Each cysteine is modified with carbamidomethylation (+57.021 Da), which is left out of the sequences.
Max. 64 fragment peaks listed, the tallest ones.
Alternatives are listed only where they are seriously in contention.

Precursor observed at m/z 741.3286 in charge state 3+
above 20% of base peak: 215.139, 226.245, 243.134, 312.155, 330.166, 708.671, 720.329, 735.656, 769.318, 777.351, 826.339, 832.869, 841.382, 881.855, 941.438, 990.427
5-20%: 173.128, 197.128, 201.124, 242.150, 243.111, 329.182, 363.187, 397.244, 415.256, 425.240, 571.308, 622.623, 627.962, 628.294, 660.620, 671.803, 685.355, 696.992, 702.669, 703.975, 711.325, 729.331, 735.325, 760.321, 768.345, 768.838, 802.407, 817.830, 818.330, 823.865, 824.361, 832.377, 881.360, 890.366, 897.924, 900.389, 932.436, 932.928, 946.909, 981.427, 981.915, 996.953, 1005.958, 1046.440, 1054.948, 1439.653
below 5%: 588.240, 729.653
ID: LESLQNPSSNHDDRVS[+79.9663]SEK
Chance of being right: 90%
Lower-ranked matches: LESLQNPSSNHDDRVSS[+79.9663]EK (prob. 5%)
Same sequence; the site is what is uncertain.
PTMs: phosphorylation on S16; Explained intensity: 80%; Measured neutral mass: 2220.964 Da
Fragment ions (best match):
173.13 → int(SL-28)
201.12 → int(SL)
215.14 → a2
242.15 → int(LQ)
243.11 → int(QN)
243.13 → b2
312.16 → b3-18
329.18 → int(SLQ)
330.17 → b3
363.19 → y3
425.24 → b4-18
571.31 → b5
660.62 → y17^3+
671.80 → y12-98^2+
685.36 → b6
708.67 → p-98^3+
720.33 → y13-98^2+
735.33 → p-18^3+
735.66 → p-17^3+
769.32 → y13^2+
777.35 → y14-98^2+
802.41 → y7-98
817.83 → y14-17^2+
818.33 → y14-17^2+ M+1
826.34 → y14^2+
841.38 → y15-98^2+
881.36 → y15-18^2+
881.86 → y15-17^2+
890.37 → y15^2+
897.92 → y16-98^2+
900.39 → y7
941.44 → y17-98^2+
946.91 → y16^2+
981.43 → y17-18^2+
981.92 → y17-17^2+
990.43 → y17^2+
1005.96 → y18-98^2+
1046.44 → y18-17^2+
1054.95 → y18^2+
1439.65 → y13-98

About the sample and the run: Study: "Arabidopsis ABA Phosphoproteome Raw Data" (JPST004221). The sample originates from Arabidopsis thaliana. Conditions of this sample: strain: Col-0; genotype: wild type; material: shoot; treatment: abscisic acid (ABA); dose: 50 µM; time: 90 min; extract: phosphopeptide enrichment (HAMMOC). The enzyme used for digestion was trypsin. Instrument used: Q Exactive. Fragmentation used: HCD.